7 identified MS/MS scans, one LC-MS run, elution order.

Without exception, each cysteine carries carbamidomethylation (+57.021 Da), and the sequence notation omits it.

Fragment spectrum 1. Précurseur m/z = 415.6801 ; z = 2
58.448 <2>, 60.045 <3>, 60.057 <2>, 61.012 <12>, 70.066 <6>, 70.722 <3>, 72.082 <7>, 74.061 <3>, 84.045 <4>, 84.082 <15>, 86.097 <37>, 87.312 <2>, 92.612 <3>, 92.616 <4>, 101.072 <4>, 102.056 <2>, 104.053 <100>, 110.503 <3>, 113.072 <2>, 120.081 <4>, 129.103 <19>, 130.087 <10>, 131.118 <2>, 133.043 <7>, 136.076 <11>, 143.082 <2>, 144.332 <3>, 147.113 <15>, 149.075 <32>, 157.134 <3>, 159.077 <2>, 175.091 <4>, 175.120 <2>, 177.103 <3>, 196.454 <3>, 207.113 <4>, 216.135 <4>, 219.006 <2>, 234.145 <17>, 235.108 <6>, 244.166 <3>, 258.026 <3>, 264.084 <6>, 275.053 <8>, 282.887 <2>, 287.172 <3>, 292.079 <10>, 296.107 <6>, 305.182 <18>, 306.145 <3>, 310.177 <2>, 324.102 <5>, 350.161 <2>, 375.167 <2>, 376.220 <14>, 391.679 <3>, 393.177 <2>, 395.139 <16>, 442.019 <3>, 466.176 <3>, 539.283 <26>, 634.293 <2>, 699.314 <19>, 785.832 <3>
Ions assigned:
y1 +K: 147.113
y2 +S: 234.145
y3 +A: 305.182
y4 +A: 376.220
y5 +Y: 539.283
y6 +C: 699.314
y6++: 350.161
b2 +MC: 292.079
y1-H2O: 129.103
y1-NH3: 130.087
y2-H2O: 216.135
y3-H2O: 287.172
a2: 264.084
internal AA: 143.082
internal AS: 159.077
internal YA-CO: 207.113
internal YA: 235.108
internal CY-CO: 296.107
internal YAA: 306.145
internal CY: 324.102
internal YAAS: 393.177
internal CYA: 395.139
internal CYAA: 466.176
immonium S: 60.045
immonium K-NH3: 84.082
immonium M: 104.053
immonium C(cam): 133.043
immonium Y: 136.076
What it could be:
  MCYAASK [0.99]
Calculated mass: 829.3462 Da | Precursor mass error: -0.7 ppm | Bonds covered: 6 of 6 | Protein match: Cofilin-1-like (LOC115596464, A0A671YQQ7) | Observed mass: 829.346 Da

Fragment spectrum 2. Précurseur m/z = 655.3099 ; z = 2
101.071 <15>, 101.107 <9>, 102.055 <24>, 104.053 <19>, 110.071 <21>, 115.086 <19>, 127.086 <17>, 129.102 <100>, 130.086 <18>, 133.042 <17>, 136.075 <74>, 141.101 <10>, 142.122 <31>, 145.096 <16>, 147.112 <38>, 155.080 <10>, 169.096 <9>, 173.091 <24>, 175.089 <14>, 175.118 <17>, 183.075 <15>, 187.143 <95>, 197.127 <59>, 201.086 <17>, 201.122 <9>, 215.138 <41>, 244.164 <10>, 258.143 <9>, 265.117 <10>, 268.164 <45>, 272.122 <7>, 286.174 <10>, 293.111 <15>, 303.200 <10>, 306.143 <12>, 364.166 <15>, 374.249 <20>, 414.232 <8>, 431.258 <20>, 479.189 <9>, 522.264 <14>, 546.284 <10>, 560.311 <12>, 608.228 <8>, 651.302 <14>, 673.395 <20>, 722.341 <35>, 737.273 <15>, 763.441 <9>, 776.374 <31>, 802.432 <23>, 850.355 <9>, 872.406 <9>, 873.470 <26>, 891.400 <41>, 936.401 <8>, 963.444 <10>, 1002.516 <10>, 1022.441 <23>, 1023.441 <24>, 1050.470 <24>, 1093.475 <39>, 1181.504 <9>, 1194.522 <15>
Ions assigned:
y1 +K: 147.112
y3 +GC: 364.166
y4 +D: 479.189
y5 +E: 608.228
y6 +E: 737.273
y7 +I: 850.355
y8 +L: 963.444
y9 +S: 1050.470
y10 +M: 1181.504
y1-H2O: 129.102
y1-NH3: 130.086
a1: 101.107
immonium E: 102.055
immonium M: 104.053
immonium C(cam): 133.042
What it could be:
  KMSLIEEDGCK [0.90]
Calculated mass: 1308.6054 Da | Precursor mass error: -0.1 ppm | Bonds covered: 9 of 10 | Protein match: Alpha-1,4 glucan phosphorylase (PYGL, A0A671WE08) | Observed mass: 1308.605 Da
Probably co-isolated: AAYEAELADARK (2+, m/z 654.34): b3 306.143, y3 374.249, y5 560.311, y6 673.395, y7 802.432, y8 873.470, y9 1002.516

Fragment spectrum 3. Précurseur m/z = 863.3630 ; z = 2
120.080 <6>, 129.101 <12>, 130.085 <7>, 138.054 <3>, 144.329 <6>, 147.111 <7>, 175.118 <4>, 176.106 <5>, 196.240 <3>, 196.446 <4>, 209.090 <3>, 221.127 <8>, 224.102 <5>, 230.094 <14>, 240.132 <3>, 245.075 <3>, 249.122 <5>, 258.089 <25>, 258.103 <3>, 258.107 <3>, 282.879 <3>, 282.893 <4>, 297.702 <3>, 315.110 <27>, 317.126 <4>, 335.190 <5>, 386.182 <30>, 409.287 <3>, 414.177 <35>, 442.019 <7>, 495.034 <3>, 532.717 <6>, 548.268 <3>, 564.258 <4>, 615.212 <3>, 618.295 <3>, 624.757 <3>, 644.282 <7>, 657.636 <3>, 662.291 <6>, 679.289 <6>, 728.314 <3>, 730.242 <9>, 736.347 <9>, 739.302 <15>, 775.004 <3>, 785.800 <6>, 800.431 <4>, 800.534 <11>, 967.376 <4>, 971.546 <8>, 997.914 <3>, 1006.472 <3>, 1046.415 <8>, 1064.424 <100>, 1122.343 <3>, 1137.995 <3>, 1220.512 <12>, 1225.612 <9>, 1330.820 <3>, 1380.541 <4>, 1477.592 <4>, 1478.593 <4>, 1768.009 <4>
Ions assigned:
y1 +K: 147.111
y3 +ST: 335.190
y5 +ND: 564.258
y6 +D: 679.289
y8 +CQ: 967.376
y9 +P: 1064.424
y9++: 532.717
y11 +GV: 1220.512
y12 +C: 1380.541
y13 +P: 1477.592
y13++: 739.302
b2 +FT: 249.122
b6: 662.291
y1-H2O: 129.101
y1-NH3: 130.085
y9-H2O: 1046.415
b6-H2O: 644.282
a2: 221.127
internal PC-CO: 230.094
internal PC: 258.089
internal PCG: 315.110
internal CGV: 317.126
internal PCGV: 414.177
internal PCQDN: 615.212
internal PCQDND: 730.242
immonium F: 120.080
y13 isotope: 1478.593
What it could be:
  FTPCGVPCQDNDSTK [0.99]
Calculated mass: 1724.7134 Da | Precursor mass error: -1.1 ppm | Bonds covered: 9 of 14 | Protein match: Zinc finger ZZ-type and EF-hand domain containing 1 (ZZEF1, A0A671TZN4) | Observed mass: 1724.711 Da

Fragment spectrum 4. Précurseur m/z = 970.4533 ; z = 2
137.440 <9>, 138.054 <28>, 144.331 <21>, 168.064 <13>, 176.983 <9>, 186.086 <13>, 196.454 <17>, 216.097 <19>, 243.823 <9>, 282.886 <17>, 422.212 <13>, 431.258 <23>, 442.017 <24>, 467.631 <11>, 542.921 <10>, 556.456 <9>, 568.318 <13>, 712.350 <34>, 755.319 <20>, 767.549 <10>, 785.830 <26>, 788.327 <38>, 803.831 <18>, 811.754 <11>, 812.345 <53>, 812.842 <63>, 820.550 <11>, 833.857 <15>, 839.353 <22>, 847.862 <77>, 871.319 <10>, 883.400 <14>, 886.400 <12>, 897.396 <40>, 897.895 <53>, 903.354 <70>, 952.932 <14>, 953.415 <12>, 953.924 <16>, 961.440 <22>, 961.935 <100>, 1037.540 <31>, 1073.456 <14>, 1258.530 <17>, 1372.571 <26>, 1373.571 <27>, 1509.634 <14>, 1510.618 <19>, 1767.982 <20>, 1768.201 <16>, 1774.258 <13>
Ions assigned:
y4: 431.258
y5 +H: 568.318
y10: 1037.540
y13++ +RDD: 712.350
b2 +SQ: 216.097
b6: 788.327
b7 +D: 903.354
b9 +GL: 1073.456
b11 +GQ: 1258.530
b12 +N: 1372.571
b13 +H: 1509.634
b13++: 755.319
b14++ +N: 812.345
b15++ +A: 847.862
b16++ +V: 897.396
b14-NH3++: 803.831
b15-NH3++: 839.353
precursor-H2O++: 961.440
precursor-NH3++: 961.935
internal GQ: 186.086
internal HNAV: 422.212
b14++ isotope: 812.842
b16++ isotope: 897.895
b12 isotope: 1373.571
What it could be:
  SQWDRDDGLGQNHNAVK [0.99]
Calculated mass: 1938.8933 Da | Precursor mass error: -0.6 ppm | Bonds covered: 11 of 16 | Observed mass: 1938.892 Da

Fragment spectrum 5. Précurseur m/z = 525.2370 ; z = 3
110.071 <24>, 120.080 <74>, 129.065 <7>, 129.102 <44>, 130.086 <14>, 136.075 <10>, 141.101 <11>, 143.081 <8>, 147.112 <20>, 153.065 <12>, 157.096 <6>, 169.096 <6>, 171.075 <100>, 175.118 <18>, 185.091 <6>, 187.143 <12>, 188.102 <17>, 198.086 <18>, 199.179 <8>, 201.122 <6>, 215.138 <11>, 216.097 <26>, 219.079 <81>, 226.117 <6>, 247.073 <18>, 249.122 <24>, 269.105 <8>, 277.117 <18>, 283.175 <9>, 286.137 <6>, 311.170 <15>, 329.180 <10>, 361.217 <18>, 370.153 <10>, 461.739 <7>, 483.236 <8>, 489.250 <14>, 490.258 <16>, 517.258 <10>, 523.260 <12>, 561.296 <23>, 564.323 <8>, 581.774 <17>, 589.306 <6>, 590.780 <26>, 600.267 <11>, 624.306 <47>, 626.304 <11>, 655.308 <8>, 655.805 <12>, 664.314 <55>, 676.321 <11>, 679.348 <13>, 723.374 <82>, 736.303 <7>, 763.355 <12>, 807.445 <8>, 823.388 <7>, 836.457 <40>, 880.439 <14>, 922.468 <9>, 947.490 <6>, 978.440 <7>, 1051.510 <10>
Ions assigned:
y1 +K: 147.112
y4 +RFN: 564.323
y5 +D: 679.348
y6 +K: 807.445
y7 +D: 922.468
y7++: 461.739
y8 +E: 1051.510
y9++ +E: 590.780
y10++ +F: 664.314
b2 +DM: 247.073
y1-H2O: 129.102
y1-NH3: 130.086
y8-H2O++: 517.258
y9-H2O++: 581.774
y10-H2O++: 655.308
y10-NH3++: 655.805
a2: 219.079
immonium F: 120.080
What it could be:
  DMFEEDKDRFNK [0.99]
Calculated mass: 1572.6879 Da | Precursor mass error: +0.8 ppm | Bonds covered: 8 of 11 | Protein match: Glucose-6-phosphate isomerase (GPI, A0A671TJT3) | Observed mass: 1572.689 Da

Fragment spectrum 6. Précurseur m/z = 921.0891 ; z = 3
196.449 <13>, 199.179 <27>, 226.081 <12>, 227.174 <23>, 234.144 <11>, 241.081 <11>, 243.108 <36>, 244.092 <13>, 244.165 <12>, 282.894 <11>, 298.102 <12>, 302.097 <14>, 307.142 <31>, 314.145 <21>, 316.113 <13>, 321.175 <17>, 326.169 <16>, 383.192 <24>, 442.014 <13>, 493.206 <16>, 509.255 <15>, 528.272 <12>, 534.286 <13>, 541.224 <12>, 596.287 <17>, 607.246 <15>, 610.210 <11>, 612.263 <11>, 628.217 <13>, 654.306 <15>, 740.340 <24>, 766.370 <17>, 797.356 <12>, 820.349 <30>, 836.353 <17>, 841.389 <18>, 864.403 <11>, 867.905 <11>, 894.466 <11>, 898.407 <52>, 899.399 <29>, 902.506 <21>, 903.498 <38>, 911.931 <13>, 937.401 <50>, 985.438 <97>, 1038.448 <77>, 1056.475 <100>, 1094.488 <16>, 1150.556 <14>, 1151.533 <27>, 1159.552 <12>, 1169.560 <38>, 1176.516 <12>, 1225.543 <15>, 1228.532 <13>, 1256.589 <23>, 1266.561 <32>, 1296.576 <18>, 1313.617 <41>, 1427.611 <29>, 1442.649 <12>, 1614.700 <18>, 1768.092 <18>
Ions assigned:
y2 +CK: 307.142
y4 +GE: 493.206
y5 +N: 607.246
y7 +TQ: 836.353
y8 +T: 937.401
y9 +T: 1038.448
y10 +L: 1151.533
y11 +D: 1266.561
b3 +EGE: 316.113
b12: 1228.532
b3-H2O: 298.102
b6-H2O: 628.217
b16-NH3++: 797.356
internal PLD: 326.169
internal GPLD: 383.192
What it could be:
  EGEENSAKPATNGPLDLTTTQNGECK [0.90]
Calculated mass: 2760.2508 Da | Precursor mass error: -1.9 ppm | Bonds covered: 10 of 25 | Protein match: Clustered mitochondria protein homolog (CLUH, A0A671XM97) | Observed mass: 2760.245 Da
Probably co-isolated: NGAAVMAMTESDGATASQK (2+, m/z 920.42): b3 243.108, b4 314.145, y5 534.286, y9 864.403, y11 1094.488, y13 1296.576, y14 1427.611

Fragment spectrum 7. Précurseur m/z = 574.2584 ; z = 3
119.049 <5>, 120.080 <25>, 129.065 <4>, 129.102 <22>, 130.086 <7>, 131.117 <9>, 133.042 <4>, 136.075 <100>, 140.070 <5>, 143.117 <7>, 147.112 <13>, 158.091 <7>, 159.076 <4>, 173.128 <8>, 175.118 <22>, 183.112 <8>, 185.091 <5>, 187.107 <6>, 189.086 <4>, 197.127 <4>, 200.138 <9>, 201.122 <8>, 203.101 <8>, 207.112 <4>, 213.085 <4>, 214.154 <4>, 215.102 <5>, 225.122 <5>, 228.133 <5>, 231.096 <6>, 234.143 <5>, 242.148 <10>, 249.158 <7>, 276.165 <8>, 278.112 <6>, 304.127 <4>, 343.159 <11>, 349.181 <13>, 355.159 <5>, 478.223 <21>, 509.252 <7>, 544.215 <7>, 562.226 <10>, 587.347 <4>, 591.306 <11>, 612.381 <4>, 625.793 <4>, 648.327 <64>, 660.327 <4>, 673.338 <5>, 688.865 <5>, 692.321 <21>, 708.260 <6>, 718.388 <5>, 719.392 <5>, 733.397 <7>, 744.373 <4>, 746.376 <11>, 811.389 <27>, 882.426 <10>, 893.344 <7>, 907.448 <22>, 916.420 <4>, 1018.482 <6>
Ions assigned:
y1 +R: 175.118
y3 +SS: 349.181
y4 +E: 478.223
y5 +L: 591.306
y6 +G: 648.327
y7 +Y: 811.389
y8 +A: 882.426
b5: 562.226
y1-NH3: 158.091
b2-NH3: 213.085
b5-H2O: 544.215
b6-NH3: 708.260
b8-NH3: 893.344
internal TS: 189.086
internal NY: 278.112
immonium Y: 136.075
What it could be:
  QTSMNYNAYGLESSR [0.99]
Calculated mass: 1719.7522 Da | Precursor mass error: +0.7 ppm | Bonds covered: 8 of 14 | Protein match: Keratin, type II cytoskeletal 8-like (LOC115583920, A0A671XHD7) | Observed mass: 1719.753 Da

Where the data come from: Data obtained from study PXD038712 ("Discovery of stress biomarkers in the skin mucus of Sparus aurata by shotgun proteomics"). The sample analysed here came from Sparus aurata. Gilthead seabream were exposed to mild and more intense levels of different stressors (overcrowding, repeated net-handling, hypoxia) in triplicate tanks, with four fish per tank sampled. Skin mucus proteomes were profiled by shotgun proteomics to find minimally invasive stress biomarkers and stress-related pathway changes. The enzyme used for digestion was trypsin. The peptides were measured on Q Exactive.